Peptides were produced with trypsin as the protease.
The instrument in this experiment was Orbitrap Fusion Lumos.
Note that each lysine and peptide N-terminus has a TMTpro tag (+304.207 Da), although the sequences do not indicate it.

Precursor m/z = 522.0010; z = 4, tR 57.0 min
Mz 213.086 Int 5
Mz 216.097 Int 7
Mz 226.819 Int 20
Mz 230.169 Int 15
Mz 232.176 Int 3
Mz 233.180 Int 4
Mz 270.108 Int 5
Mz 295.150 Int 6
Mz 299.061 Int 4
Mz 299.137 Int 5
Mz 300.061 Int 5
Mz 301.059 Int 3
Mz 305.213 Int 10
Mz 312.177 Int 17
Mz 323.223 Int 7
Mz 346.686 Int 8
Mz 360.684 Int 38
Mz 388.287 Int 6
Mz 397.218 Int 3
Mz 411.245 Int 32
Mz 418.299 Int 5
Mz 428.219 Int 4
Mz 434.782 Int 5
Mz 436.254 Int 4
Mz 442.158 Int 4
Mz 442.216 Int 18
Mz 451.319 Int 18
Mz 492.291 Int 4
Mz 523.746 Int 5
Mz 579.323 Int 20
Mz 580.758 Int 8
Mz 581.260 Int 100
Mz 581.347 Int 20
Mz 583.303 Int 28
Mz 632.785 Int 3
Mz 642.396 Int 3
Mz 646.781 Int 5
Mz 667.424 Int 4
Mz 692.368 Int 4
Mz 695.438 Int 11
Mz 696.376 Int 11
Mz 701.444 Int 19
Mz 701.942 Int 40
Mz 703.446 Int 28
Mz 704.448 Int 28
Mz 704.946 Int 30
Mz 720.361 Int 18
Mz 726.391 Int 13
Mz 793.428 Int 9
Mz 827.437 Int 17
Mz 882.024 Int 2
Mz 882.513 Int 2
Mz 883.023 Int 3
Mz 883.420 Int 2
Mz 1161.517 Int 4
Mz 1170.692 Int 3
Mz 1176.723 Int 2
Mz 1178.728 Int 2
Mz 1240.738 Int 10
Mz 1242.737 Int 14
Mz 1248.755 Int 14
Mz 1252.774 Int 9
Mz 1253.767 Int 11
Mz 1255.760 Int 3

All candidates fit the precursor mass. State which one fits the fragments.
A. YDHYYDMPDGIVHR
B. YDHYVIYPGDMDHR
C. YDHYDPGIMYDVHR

A: YDHYYDMPDGIVHR. A count of matched b and y ions gives 15 for A, 6 for B and 7 for C.

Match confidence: 0.99
Fragment annotation: 581.26 (b6(2+)), 360.68 (b3(2+)), 411.25 (y3), 583.30 (b2), 581.35 (y5), 720.36 (b3), 442.22 (b4(2+)), 312.18 (y2), 696.38 (y6), 305.21 (whole tag), 793.43 (y7), 295.15 (y2-17), 646.78 (b7(2+)), 523.75 (b5(2+)), 270.11 (PDG internal), 213.09 (PD internal), 692.37 (a3), 442.16 (YYD internal), 1161.52 (b6), 397.22 (y7(2+)), 883.42 (b4)